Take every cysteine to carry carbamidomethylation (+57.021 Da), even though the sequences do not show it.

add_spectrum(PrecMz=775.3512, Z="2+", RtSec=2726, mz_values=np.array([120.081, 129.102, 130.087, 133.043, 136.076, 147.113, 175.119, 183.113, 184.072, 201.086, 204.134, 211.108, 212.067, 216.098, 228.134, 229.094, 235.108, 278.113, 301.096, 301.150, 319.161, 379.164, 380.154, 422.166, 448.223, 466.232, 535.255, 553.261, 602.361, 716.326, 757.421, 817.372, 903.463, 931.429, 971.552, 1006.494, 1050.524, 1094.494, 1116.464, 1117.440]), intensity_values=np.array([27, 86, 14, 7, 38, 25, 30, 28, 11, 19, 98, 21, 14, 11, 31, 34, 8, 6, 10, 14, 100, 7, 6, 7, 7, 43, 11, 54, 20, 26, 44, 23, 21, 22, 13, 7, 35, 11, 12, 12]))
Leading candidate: LNNNYNTYSFN(+0.98)GK
How sure: 99%
Lower-ranked matches: n/a
Theoretical neutral mass: 1548.6845 Da
Error: +2.2 ppm
Intensity explained: 67%
Taxon: Arabidopsis thaliana
Precursor neutral mass: 1548.688 Da
Order not shown by the fragments: L1-N2, N3-N6
Peak assignments: y1 147.113, y2 204.134, y3 319.161, y4 466.232, y5 553.261, y6 716.326, y7 817.372, b2 228.134, y1-H2O 129.102, y1-NH3 130.087, y3-H2O 301.150, y4-H2O 448.223, y5-H2O 535.255, b2-NH3 211.108, int NT 216.098, int NN 229.094, int SF 235.108, int NY 278.113, int YNT 379.164, F immonium 120.081, Y immonium 136.076

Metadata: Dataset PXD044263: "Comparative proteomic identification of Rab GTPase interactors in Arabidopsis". The sample was prepared from Arabidopsis thaliana. Recorded for this sample: strain: Col-0; material: roots; treatment: naphthyl acetic acid; dose: 5 µM; time: 3 days after treatment (17 days growth); medium: 0.3x Murashige and Skoog, 1% sucrose, liquid; extract: anti-GFP co-immunoprecipitation of crosslinked microsomes. Proteins were cut into peptides with trypsin. Spectra from Q Exactive.